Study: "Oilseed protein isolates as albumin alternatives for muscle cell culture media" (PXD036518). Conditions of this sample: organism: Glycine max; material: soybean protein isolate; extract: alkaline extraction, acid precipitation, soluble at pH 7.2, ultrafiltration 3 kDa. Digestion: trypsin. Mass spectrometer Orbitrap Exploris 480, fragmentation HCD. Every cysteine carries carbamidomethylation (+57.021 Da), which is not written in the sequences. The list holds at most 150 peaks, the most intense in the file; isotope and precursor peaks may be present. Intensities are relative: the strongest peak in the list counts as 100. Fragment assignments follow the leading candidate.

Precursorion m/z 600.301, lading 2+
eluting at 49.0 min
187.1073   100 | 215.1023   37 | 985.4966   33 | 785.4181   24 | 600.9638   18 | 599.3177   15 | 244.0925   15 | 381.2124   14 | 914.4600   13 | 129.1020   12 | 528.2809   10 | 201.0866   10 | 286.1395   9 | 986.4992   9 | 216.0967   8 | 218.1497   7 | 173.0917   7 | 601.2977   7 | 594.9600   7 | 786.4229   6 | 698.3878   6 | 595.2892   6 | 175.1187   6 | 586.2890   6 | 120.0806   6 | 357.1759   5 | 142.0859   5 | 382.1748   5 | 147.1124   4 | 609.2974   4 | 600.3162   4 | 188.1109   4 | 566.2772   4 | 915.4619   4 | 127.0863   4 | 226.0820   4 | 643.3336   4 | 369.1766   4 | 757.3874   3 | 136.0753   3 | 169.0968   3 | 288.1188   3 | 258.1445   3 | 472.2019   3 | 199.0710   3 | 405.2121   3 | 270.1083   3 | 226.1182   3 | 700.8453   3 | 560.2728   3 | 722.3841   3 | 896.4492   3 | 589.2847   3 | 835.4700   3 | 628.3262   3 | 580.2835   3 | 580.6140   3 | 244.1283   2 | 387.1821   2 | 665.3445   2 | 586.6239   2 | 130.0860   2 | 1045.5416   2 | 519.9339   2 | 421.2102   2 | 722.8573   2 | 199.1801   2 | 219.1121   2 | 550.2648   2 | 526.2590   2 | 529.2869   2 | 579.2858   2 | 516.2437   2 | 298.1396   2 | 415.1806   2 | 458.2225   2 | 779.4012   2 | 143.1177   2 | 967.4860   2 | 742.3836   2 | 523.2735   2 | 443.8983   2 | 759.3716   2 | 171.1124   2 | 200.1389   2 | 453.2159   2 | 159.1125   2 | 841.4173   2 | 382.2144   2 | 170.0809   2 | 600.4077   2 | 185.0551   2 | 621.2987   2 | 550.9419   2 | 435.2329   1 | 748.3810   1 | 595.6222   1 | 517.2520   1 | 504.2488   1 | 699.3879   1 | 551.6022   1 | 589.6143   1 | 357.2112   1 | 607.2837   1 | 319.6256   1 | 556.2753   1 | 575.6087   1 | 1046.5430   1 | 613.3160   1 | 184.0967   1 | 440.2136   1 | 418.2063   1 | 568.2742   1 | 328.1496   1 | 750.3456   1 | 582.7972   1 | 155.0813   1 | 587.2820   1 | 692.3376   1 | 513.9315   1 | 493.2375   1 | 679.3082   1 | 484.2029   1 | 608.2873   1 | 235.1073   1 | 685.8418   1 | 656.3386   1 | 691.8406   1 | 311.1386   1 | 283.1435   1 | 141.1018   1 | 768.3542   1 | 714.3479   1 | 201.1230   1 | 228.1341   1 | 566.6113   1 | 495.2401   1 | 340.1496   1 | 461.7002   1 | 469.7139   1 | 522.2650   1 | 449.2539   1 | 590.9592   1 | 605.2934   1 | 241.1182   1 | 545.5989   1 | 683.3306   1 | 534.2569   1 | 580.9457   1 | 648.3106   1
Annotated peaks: y1 +K at 147.1124; y2 +A at 218.1497; y3 +Y at 381.2124; y4 +F at 528.2809; y6 +VA at 698.3878; y7 +S at 785.4181; y8 +E at 914.4600; y9 +A at 985.4966; b2 +DV at 215.1023; b3 +A at 286.1395; b4 +E at 415.1806; y1-H2O at 129.1020; y1-NH3 at 130.0860; y2-H2O at 200.1389; y2-NH3 at 201.1230; y8-H2O at 896.4492; y9-H2O at 967.4860; b5-H2O at 484.2029; a2 at 187.1073; a3 at 258.1445; internal-VA-CO at 143.1177; internal-VA at 171.1124; internal-AE-CO at 173.0917; internal-AE at 201.0866; internal-AF at 219.1121; internal-YA at 235.1073; internal-AES-H2O at 270.1083; internal-FY-CO at 283.1435; internal-AES at 288.1188; internal-FY at 311.1386; internal-AFY at 382.1748; internal-SVAF at 405.2121; internal-AFYA at 453.2159; imm(F) at 120.0806; imm(Y) at 136.0753; a2 isotope at 188.1109; y3 isotope at 382.2144; y4 isotope at 529.2869; y6 isotope at 699.3879; y7 isotope at 786.4229; y8 isotope at 915.4619; y9 isotope at 986.4992
Sequences that fit:
- DVAESVAFYAK | 0.99
Formula: C55H82N12O18
Theoretical neutral mass: 1198.5870 Da
Explained intensity: 57%
Bonds covered: 8 of 10
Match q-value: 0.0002
Protein: VOC domain-containing protein (LOC100527071, C6T374)
Protein positions: 18-28
Stretches of unproven order: D1-V2, V6-A7